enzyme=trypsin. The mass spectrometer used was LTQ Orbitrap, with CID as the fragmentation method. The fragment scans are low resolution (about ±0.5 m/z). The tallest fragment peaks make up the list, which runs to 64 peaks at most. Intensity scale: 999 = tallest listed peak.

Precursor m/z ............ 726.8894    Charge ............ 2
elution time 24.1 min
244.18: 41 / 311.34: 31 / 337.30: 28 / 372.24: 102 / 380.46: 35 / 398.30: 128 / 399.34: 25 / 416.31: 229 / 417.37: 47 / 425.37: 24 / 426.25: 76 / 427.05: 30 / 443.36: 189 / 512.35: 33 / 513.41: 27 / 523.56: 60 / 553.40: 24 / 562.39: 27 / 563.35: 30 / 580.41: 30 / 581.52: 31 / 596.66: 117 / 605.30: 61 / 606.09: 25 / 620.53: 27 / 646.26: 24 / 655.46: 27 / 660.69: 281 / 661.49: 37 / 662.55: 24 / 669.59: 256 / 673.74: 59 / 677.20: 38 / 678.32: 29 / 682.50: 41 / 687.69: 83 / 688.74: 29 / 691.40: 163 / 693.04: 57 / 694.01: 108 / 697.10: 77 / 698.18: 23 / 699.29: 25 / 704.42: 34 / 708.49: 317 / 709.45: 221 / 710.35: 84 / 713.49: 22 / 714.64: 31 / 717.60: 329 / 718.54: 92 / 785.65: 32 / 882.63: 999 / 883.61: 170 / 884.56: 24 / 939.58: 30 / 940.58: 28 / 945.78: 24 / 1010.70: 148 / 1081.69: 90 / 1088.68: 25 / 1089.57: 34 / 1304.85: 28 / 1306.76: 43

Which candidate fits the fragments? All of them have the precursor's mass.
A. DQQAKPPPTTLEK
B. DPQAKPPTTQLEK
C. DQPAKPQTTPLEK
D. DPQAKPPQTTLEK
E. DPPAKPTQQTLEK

Candidate A.

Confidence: 0.99
Annotation:
244.18: b2
372.24: b3
425.37: b4-H2O
426.25: b4-NH3
443.36: b4
553.40: b5-H2O
596.66: y11-H2O 2+
660.69: y12-H2O 2+
669.59: y12 2+
717.60: prec-H2O 2+
785.65: y7
882.63: y8
883.61: y8 M+1
1010.70: y9
1081.69: y10
1306.76: b12